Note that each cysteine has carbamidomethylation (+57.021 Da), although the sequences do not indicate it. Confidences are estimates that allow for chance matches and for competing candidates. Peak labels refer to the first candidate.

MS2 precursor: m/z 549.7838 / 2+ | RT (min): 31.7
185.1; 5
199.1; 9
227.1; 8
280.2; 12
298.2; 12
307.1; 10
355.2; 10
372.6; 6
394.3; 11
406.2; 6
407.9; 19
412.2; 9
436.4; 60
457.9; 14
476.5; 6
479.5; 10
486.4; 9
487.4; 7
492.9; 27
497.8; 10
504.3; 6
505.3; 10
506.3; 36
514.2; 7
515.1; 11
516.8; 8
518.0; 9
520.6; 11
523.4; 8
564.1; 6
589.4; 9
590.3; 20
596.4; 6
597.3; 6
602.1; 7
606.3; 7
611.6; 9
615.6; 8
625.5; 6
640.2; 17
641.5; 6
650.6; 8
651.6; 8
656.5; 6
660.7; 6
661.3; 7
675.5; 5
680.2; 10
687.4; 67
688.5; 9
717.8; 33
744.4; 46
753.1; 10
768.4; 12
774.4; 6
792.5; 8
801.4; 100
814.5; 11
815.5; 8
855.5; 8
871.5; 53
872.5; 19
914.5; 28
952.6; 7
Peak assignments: {"307.1": "y2 +CK", "406.2": "y3 +V", "590.3": "y5 +PS", "687.4": "y6 +P", "744.4": "y7 +G", "372.6": "y7²⁺", "801.4": "y8 +G", "914.5": "y9 +L", "457.9": "y9²⁺", "506.3": "y10²⁺ +P", "185.1": "b2 +SP", "298.2": "b3 +L", "355.2": "b4 +G", "412.2": "b5 +G", "606.3": "b7 +PP", "792.5": "b9 +SV", "952.6": "b10 +C", "280.2": "b3-H2O", "394.3": "b5-H2O", "675.5": "b8-H2O", "774.4": "b9-H2O", "688.5": "y6 iso1"}
Best match: SPLGGPPSVCK (secure)
Elemental formula: C47H79N13O15S
Cleavages seen: 10 of 10
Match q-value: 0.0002
Neutral mass: 1097.553 Da
Order not fixed by the main ion series: none

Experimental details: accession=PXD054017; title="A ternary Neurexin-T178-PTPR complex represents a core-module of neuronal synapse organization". Organisms in this study: Mus musculus and Rattus norvegicus. Recorded for this sample: material: brain membrane fraction; treatment: affinity purification with anti-GBRG2; method: Orbitrap Elite, CID top10. The digestion used trypsin. Fragment m/z values are accurate only to about 0.5.